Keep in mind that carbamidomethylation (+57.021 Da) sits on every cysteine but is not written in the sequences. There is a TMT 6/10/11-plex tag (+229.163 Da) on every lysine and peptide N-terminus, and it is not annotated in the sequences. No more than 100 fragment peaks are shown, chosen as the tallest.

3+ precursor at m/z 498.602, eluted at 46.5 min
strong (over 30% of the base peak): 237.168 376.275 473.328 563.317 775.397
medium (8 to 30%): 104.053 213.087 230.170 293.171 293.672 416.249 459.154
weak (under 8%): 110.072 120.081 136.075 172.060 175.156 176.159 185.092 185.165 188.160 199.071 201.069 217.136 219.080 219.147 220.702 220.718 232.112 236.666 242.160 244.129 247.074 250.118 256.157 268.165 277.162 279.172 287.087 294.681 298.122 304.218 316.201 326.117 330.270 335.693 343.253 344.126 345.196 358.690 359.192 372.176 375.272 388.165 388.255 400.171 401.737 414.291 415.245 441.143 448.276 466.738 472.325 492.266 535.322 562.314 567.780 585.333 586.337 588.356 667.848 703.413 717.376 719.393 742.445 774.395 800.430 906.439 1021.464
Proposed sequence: WFPDMDPK (very strong)
Molecular formula: C65[13C]8H106N12[15N]2O17S; Monoisotopic mass: 1492.7790 Da; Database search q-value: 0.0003
Matched peaks:
- 104.05: imm. M
- 120.08: imm. F
- 185.09: internal PD-CO
- 213.09: internal PD
- 219.08: internal DM-CO
- 230.17: intact tag
- 237.17: y2++
- 247.07: internal DM
- 294.68: y3++
- 344.13: internal PDM
- 376.28: y1
- 388.26: a1
- 416.25: b1
- 459.15: internal PDMD
- 473.33: y2
- 535.32: a2
- 563.32: b2
- 588.36: y3
- 719.39: y4
- 775.40: b4
- 906.44: b5
- 1021.46: b6

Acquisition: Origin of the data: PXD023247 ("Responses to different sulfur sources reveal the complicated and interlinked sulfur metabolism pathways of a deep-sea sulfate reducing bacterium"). The sample derives from Oceanidesulfovibrio marinus. Sample details: run type: fraction series; strain: CS1; material: cells. Digestion enzyme: trypsin. Tandem mass spectra were obtained on Q Exactive Plus by means of HCD fragmentation.